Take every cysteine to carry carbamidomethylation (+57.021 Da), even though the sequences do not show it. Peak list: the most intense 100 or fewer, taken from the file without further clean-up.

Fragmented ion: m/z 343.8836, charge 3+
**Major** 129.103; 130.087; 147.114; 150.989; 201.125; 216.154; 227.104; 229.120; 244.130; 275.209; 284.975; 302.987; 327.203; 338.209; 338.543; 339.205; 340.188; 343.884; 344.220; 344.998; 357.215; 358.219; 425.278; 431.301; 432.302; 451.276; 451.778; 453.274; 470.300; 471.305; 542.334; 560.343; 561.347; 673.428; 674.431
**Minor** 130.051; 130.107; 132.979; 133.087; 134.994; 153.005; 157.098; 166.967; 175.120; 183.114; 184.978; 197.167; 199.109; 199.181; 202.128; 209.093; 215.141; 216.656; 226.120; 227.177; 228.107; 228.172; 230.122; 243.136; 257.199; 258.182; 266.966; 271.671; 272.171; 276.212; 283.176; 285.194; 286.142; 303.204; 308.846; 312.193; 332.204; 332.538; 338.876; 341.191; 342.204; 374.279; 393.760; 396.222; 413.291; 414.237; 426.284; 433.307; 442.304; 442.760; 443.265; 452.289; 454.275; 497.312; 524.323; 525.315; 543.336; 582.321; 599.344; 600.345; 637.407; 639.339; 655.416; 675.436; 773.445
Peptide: KDILEGVKK
Chance of being right: 99%
Mods: none | Elemental formula: C46H84N12O14 | Theoretical neutral mass: 1028.6230 Da | Precursor mass error: +5.8 ppm | Matched intensity: 81% | Bonds covered: 8 of 8 | Protein's organism: Homo sapiens | Neutral mass: 1028.629 Da | Order not shown by the fragments: none
Peak identities:
129.103: y(1)-H2O
130.087: y(1)-NH3
130.107: y(1)-H2O 13C
147.114: y(1)
157.098: int(GV)
199.181: int(IL-CO)
201.125: int(DI-CO)
202.128: int(DI-CO) 13C
215.141: int(LE-CO)
216.154: y(4)²⁺
216.656: y(4)²⁺ 13C
226.120: b(2)-H2O
227.104: b(2)-NH3
227.177: int(IL)
228.107: b(2)-NH3 13C
228.172: int(VK)
229.120: int(DI)
230.122: int(DI) 13C
243.136: int(LE)
244.130: b(2)
257.199: y(2)-H2O
258.182: y(2)-NH3
271.671: y(5)-H2O²⁺
272.171: y(5)-H2O²⁺ 13C
275.209: y(2)
276.212: y(2) 13C
285.194: int(GVK)
286.142: int(EGV)
338.209: precursor-NH3³⁺
338.543: precursor-NH3³⁺ 13C
338.876: precursor-NH3³⁺ 13C2
339.205: b(3)-H2O
340.188: b(3)-NH3
341.191: b(3)-NH3 13C
342.204: int(DIL)
343.884: precursor³⁺
344.220: precursor³⁺ 13C
357.215: b(3)
358.219: b(3) 13C
374.279: y(3)
393.760: y(7)²⁺
413.291: y(4)-H2O
414.237: int(EGVK)
431.301: y(4)
432.302: y(4) 13C
433.307: y(4) 13C2
442.304: a(4)
442.760: y(8)-NH3²⁺
451.276: y(8)²⁺
451.778: y(8)²⁺ 13C
452.289: b(4)-H2O
453.274: b(4)-NH3
454.275: b(4)-NH3 13C
470.300: b(4)
471.305: b(4) 13C
542.334: y(5)-H2O
543.336: y(5)-H2O 13C
560.343: y(5)
561.347: y(5) 13C
582.321: b(5)-NH3
599.344: b(5)
600.345: b(5) 13C
639.339: b(6)-NH3
655.416: y(6)-H2O
673.428: y(6)
674.431: y(6) 13C
675.436: y(6) 13C2

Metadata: The sample derives from Homo sapiens. The digestion used trypsin. Fragmentation used: HCD.